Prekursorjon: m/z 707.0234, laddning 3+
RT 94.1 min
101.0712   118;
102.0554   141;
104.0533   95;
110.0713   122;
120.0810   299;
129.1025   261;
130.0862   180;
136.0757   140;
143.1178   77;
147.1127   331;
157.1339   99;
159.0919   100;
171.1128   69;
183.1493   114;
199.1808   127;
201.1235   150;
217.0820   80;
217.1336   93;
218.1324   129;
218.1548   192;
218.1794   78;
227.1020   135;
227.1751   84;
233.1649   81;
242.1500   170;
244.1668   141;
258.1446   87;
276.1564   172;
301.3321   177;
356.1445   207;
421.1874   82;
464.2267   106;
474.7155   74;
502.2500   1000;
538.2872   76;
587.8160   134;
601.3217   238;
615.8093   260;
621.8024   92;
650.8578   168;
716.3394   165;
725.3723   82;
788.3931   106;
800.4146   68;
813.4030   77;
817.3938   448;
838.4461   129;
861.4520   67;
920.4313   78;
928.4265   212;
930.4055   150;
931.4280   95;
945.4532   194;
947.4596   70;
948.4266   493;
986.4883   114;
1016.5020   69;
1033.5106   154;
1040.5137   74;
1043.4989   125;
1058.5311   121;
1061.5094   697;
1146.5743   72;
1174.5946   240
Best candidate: EDLMRMTAILQTDVPEEK (0.90)
PTMs: none
Calculated mass: 2118.0337 Da
Mass error: +6.9 ppm
Explained intensity: 64%
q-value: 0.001
Precursor neutral mass: 2118.048 Da
Residues the ladder does not order: E1-A8, P15-E16
Fragment assignments:
101.0712   118 <immonium Q>;
102.0554   141 <a1>;
104.0533   95 <immonium M>;
110.0713   122 <n/a>;
120.0810   299 <n/a>;
129.1025   261 <y1-H2O>;
130.0862   180 <y1-NH3>;
136.0757   140 <n/a>;
143.1178   77 <n/a>;
147.1127   331 <y1>;
157.1339   99 <n/a>;
159.0919   100 <n/a>;
171.1128   69 <n/a>;
183.1493   114 <n/a>;
199.1808   127 <internal IL-CO>;
201.1235   150 <n/a>;
217.0820   80 <a2>;
217.1336   93 <n/a>;
218.1324   129 <n/a>;
218.1548   192 <n/a>;
218.1794   78 <n/a>;
227.1020   135 <internal PE>;
227.1751   84 <internal IL>;
233.1649   81 <n/a>;
242.1500   170 <internal LQ>;
244.1668   141 <n/a>;
258.1446   87 <y2-H2O>;
276.1564   172 <y2>;
301.3321   177 <n/a>;
356.1445   207 <internal PEE>;
421.1874   82 <n/a>;
464.2267   106 <y8-H2O²⁺>;
474.7155   74 <b8²⁺>;
502.2500   1000 <y4>;
538.2872   76 <n/a>;
587.8160   134 <n/a>;
601.3217   238 <y5>;
615.8093   260 <n/a>;
621.8024   92 <n/a>;
650.8578   168 <n/a>;
716.3394   165 <y6>;
725.3723   82 <n/a>;
788.3931   106 <n/a>;
800.4146   68 <n/a>;
813.4030   77 <n/a>;
817.3938   448 <y7>;
838.4461   129 <n/a>;
861.4520   67 <n/a>;
920.4313   78 <a8>;
928.4265   212 <y8-NH3>;
930.4055   150 <n/a>;
931.4280   95 <n/a>;
945.4532   194 <y8>;
947.4596   70 <n/a>;
948.4266   493 <b8>;
986.4883   114 <y17-H2O²⁺>;
1016.5020   69 <n/a>;
1033.5106   154 <a9>;
1040.5137   74 <y9-H2O>;
1043.4989   125 <b9-H2O>;
1058.5311   121 <y9>;
1061.5094   697 <b9>;
1146.5743   72 <n/a>;
1174.5946   240 <b10>

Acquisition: In terms of species, the sample is from Mus musculus. Digest: trypsin. These are HCD spectra acquired on Q Exactive HF.